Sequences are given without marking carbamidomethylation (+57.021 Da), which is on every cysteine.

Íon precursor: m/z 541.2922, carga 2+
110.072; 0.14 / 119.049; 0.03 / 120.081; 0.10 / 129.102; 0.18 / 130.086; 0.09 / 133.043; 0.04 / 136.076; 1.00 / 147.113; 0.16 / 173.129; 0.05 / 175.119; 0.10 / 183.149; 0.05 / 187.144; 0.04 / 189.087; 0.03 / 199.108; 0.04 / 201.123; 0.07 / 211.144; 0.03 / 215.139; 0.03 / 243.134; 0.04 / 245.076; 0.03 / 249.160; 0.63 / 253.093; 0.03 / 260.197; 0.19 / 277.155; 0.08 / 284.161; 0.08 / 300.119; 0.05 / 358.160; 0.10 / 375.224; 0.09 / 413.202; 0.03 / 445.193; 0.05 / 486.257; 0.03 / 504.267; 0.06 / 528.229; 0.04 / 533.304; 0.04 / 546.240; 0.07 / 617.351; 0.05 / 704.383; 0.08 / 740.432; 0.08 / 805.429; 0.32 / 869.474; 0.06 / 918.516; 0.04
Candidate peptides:
  YITSLEDLK, 99%
PTMs: none; Calculated mass: 1080.5703 Da; Mass error: -0.4 ppm; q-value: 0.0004
Identified fragments:
| m/z | ion |
|---|---|
| 147.11 | y1 |
| 260.20 | y2 |
| 375.22 | y3 |
| 504.27 | y4 |
| 617.35 | y5 |
| 704.38 | y6 |
| 805.43 | y7 |
| 918.52 | y8 |
| 277.16 | b2 |
| 129.10 | y1-H2O |
| 130.09 | y1-NH3 |
| 486.26 | y4-H2O |
| 249.16 | a2 |
| 173.13 | int SL-CO |
| 187.14 | int IT-CO |
| 189.09 | int TS |
| 201.12 | int SL |
| 215.14 | int IT |
| 243.13 | int LE |
| 245.08 | int ED |
| 358.16 | int LED |
| 445.19 | int SLED |
| 136.08 | immonium Y |

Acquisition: The study's record names Spodoptera frugiperda and Trichoplusia ni. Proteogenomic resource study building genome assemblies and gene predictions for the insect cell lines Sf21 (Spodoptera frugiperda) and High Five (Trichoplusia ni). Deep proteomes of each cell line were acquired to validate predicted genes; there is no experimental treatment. The sample: strain: Sf21; material: cells; extract: tryptic peptides, high pH reversed-phase prefractionated; method: MaxQuant Andromeda peak list, HCD FTMS. The protease used was trypsin. These are deconvoluted peaks, so an ion of higher charge, the precursor included, can appear at its 1+ m/z.